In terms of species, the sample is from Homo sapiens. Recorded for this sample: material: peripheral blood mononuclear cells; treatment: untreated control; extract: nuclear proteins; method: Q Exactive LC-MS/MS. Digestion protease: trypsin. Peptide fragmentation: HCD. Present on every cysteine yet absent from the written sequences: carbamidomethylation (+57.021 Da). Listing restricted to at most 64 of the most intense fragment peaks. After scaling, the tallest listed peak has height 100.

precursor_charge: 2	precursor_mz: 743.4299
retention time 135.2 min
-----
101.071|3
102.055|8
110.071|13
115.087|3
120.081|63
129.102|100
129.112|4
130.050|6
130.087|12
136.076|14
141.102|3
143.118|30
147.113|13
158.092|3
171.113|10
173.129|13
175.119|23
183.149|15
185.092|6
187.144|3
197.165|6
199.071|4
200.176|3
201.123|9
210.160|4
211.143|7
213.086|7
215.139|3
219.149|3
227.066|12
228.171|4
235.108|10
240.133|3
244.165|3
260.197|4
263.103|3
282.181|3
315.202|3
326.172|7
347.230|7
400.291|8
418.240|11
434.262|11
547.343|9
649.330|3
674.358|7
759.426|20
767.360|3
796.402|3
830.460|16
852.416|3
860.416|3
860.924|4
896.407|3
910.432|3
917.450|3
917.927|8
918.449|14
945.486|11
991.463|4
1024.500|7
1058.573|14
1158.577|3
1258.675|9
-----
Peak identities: y1 +K at 147.113, y2 +L at 260.197, y3 +S at 347.230, y4 +S at 434.262, y5 +I at 547.343, y7 +PD at 759.426, y8 +A at 830.460, y9 +D at 945.486, y10 +I at 1058.573, y12 +SI at 1258.675, b2 +KV at 228.171, b3 +S at 315.202, y1-H2O at 129.102, y1-NH3 at 130.087, b2-H2O at 210.160, b2-NH3 at 211.143, a2 at 200.176, int PDI at 326.172
Proposed sequence: KVSIIDAPDISSLK 99%
Elemental formula: C66H116N16O22; Calculated monoisotopic mass: 1484.8450 Da; Mass error: +0.2 ppm; Intensity explained: 40%; Bonds covered: 11 of 13; Source protein: GTPase IMAP family member 8 (GIMAP8, Q8ND71); Residues: 297-310; Precursor neutral mass: 1484.845 Da